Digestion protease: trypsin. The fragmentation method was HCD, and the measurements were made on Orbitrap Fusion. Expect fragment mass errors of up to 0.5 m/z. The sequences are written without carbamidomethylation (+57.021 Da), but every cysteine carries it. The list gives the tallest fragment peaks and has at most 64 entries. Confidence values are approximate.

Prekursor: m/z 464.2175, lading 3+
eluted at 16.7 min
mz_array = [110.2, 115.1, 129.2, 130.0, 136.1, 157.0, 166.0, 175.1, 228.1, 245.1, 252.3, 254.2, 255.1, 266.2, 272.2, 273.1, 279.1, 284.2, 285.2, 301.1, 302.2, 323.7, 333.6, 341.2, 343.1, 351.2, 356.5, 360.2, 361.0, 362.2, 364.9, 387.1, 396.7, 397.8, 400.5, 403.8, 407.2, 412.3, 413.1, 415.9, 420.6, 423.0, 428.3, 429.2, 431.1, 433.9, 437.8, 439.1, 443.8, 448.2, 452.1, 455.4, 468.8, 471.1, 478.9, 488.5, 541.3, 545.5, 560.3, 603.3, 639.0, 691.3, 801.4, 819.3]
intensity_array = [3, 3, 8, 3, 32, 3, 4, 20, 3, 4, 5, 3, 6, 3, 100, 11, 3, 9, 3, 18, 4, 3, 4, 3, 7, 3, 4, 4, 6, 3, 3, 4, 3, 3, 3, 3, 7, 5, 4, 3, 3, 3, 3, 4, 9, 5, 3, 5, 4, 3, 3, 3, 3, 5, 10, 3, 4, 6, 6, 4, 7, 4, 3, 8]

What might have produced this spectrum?
YHKPADEYDPR
Confidence in the match: almost certain

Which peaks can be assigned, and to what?
y1 (175.1) | y2 (272.2) | y3 (387.1) | b2 (301.1) | b3 (429.2) | b2-NH3 (284.2) | imm(Y) (136.1)

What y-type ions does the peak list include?
y1, y2 and y3.

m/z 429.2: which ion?
You are looking at b3 at m/z 429.2, which corresponds to the first 3 residues (YHK), charge 1+.